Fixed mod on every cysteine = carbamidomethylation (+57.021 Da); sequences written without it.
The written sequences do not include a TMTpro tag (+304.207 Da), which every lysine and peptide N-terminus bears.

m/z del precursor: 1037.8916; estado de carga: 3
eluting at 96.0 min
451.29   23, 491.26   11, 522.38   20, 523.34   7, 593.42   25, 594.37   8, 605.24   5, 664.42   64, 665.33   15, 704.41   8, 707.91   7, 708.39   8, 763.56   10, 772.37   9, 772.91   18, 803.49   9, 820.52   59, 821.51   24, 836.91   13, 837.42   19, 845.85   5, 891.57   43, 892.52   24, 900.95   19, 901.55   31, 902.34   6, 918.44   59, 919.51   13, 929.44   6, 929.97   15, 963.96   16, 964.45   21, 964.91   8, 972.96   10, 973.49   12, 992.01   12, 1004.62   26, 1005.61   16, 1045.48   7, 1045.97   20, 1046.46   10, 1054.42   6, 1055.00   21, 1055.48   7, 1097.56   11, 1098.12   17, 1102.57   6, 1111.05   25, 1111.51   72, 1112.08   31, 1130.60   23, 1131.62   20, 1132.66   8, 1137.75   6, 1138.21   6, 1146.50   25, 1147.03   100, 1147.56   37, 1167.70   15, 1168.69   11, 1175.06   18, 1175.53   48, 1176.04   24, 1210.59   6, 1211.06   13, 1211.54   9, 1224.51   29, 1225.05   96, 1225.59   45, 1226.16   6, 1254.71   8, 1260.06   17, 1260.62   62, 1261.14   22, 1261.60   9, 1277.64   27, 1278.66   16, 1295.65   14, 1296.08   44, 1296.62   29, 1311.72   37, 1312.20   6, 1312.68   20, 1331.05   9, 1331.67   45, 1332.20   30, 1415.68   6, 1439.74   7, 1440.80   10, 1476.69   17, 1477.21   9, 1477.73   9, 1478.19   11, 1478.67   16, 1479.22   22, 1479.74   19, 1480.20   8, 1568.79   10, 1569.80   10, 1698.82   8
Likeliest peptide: ADNVVDLVFHEEQGSYLAGVAAAK [0.99]
Modified residues: only the fixed ones
Share of listed intensity explained: 60%
Backbone bonds with an ion: 20 of 23
Source protein: Nucleoside ABC transporter, periplasmic nucleoside-binding protein (KY5_5017, A0A291QF21)
Location: 147-170
Neutral mass: 3110.653 Da
Residues the ladder does not order: A1-D2, V5-D6, L7-V8
Ions assigned: b18^2 at 1147.03, b20^2 at 1225.05, b17^2 at 1111.51, y4 at 664.42, y6 at 820.52, b6 at 918.44, b19^2 at 1175.53, b23^2 at 1331.67, b22^2 at 1296.08, y7 at 891.57, y11 at 1311.72, b9 at 1277.64, y8 at 1004.62, y3 at 593.42, y7+i at 892.52, y6+i at 821.51, y1 at 451.29, b8 at 1130.60, b16^2 at 1055.00, y2 at 522.38, b8+i at 1131.62, b12^2 at 837.42, b13^2 at 900.95, b21^2 at 1260.06, b9+i at 1278.66, b15-18^2 at 963.96, y8+i at 1005.61, y4+i at 665.33, y9 at 1167.70, b6+i at 919.51, y16^2 at 992.01, y18^2 at 1097.56, b2 at 491.26, y9+i at 1168.69, y5 at 763.56, y13+i at 1569.80, y13 at 1568.79, b15^2 at 972.96, b11^2 at 772.37, b5 or y6-17 at 803.49, y10 at 1254.71, y3+i at 594.37, b4 at 704.41, y12 at 1439.74, b16-18^2 at 1045.48, y2+i at 523.34, b10^2 at 707.91, b18-18^2 at 1137.75, b14^2 at 929.44, b3 at 605.24

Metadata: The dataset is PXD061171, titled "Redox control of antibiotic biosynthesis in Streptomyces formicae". The sample is from Streptomyces formicae. Sample details: material: whole-cell biomass; medium: SFM agar; time: 5 days growth. enzyme=trypsin. Spectra were acquired by CID fragmentation; the instrument was Orbitrap Eclipse. Fragment tolerance: 0.5 m/z.